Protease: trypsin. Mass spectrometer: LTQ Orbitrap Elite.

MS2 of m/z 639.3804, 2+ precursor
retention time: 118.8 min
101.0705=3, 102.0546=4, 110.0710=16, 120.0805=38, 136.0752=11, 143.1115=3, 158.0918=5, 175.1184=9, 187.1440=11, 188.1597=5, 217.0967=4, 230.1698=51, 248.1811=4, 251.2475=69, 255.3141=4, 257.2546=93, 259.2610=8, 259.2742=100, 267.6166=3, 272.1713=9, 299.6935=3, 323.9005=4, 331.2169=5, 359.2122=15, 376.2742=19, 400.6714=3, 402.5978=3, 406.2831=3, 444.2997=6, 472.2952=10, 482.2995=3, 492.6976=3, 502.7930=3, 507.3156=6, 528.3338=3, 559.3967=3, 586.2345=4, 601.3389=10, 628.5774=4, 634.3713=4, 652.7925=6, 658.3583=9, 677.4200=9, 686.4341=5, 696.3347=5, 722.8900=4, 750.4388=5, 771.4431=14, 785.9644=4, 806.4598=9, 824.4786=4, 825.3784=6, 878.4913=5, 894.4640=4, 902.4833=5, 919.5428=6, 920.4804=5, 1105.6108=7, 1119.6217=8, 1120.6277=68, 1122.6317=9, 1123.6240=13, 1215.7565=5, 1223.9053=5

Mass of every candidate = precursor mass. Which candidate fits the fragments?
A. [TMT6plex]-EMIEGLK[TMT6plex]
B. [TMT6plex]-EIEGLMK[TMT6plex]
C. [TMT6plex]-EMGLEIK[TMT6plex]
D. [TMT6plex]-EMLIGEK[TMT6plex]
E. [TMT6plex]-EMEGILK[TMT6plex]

The answer is [TMT6plex]-EIEGLMK[TMT6plex], option B.

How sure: 98%
Peaks accounted for: [(230.1698, "whole tag"), (376.2742, "y1"), (359.2122, "b1"), (771.4431, "b5"), (472.2952, "b2"), (601.3389, "b3"), (806.4598, "y5"), (677.4200, "y4"), (658.3583, "b4"), (507.3156, "y2"), (919.5428, "y6"), (444.2997, "a2"), (331.2169, "a1"), (902.4833, "b6"), (102.0546, "E immonium")]